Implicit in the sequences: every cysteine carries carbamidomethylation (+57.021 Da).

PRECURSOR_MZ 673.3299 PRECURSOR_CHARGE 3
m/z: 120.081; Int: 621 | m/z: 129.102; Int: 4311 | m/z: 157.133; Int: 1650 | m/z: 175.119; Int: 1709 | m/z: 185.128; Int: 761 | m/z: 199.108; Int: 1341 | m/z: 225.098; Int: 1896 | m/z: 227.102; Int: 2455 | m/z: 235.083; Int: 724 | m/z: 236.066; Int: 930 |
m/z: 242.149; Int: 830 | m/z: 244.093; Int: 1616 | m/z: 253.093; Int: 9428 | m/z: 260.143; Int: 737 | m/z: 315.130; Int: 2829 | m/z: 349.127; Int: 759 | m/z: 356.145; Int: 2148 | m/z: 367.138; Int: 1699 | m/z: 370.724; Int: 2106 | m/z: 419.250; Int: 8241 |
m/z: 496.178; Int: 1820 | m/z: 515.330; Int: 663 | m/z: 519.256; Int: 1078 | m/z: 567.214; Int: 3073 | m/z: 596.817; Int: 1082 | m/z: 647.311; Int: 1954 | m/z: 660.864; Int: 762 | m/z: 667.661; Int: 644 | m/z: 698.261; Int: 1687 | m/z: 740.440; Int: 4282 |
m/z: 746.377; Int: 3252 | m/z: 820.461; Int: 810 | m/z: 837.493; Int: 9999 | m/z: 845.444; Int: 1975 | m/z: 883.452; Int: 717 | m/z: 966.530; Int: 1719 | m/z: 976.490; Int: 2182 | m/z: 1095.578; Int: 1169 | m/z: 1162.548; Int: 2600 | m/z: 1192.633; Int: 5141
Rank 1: DHNEAMKPEEPPQNLLR (very strong)
PTMs: none | Calculated mass: 2016.9687 Da | Mass error: -0.4 ppm | Matched intensity: 76% | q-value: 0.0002 | From protein: Protein-L-isoaspartate O-methyltransferase domain-containing protein 1 (PCMTD1, Q96MG8) | Residues: 319-335 | Precursor neutral mass: 2016.968 Da
Labelled peaks:
m/z: 120.081; Int: 621 [unassigned] | m/z: 129.102; Int: 4311 [unassigned] | m/z: 157.133; Int: 1650 [unassigned] | m/z: 175.119; Int: 1709 [y1] | m/z: 185.128; Int: 761 [unassigned] | m/z: 199.108; Int: 1341 [internal PE-CO] | m/z: 225.098; Int: 1896 [a2] | m/z: 227.102; Int: 2455 [internal PE] | m/z: 235.083; Int: 724 [b2-H2O] | m/z: 236.066; Int: 930 [unassigned] |
m/z: 242.149; Int: 830 [unassigned] | m/z: 244.093; Int: 1616 [internal NE] | m/z: 253.093; Int: 9428 [b2] | m/z: 260.143; Int: 737 [internal MK] | m/z: 315.130; Int: 2829 [internal NEA] | m/z: 349.127; Int: 759 [b3-H2O] | m/z: 356.145; Int: 2148 [internal PEE] | m/z: 367.138; Int: 1699 [b3] | m/z: 370.724; Int: 2106 [y6^2+] | m/z: 419.250; Int: 8241 [y7^2+] |
m/z: 496.178; Int: 1820 [b4] | m/z: 515.330; Int: 663 [y4] | m/z: 519.256; Int: 1078 [unassigned] | m/z: 567.214; Int: 3073 [b5] | m/z: 596.817; Int: 1082 [y10^2+] | m/z: 647.311; Int: 1954 [unassigned] | m/z: 660.864; Int: 762 [y11^2+] | m/z: 667.661; Int: 644 [unassigned] | m/z: 698.261; Int: 1687 [b6] | m/z: 740.440; Int: 4282 [y6] |
m/z: 746.377; Int: 3252 [unassigned] | m/z: 820.461; Int: 810 [y7-NH3] | m/z: 837.493; Int: 9999 [y7] | m/z: 845.444; Int: 1975 [unassigned] | m/z: 883.452; Int: 717 [y15^2+] | m/z: 966.530; Int: 1719 [y8] | m/z: 976.490; Int: 2182 [unassigned] | m/z: 1095.578; Int: 1169 [y9] | m/z: 1162.548; Int: 2600 [unassigned] | m/z: 1192.633; Int: 5141 [y10]
Apparently also in the isolation window: ALGEMVVQQESR, 2+, precursor 673.84. Ions: 185.128 (b2); 242.149 (b3); 647.311 (y5); 746.377 (y6); 845.444 (y7); 976.490 (y8); 1162.548 (y10)

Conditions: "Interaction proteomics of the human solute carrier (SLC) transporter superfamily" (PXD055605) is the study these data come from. The biological material was derived from Homo sapiens. Sample details: strain: HEK 293 Jump In T-REx; material: cells; genotype: overexpression of strep-HA-tagged SLC15A3; treatment: doxycycline induction; dose: 1 µg/mL doxycycline; time: 24 h induction; medium: high-glucose DMEM with 10% FBS; extract: StrepTactin affinity purification. Digested with trypsin. Instrument and fragmentation method: Q Exactive, HCD.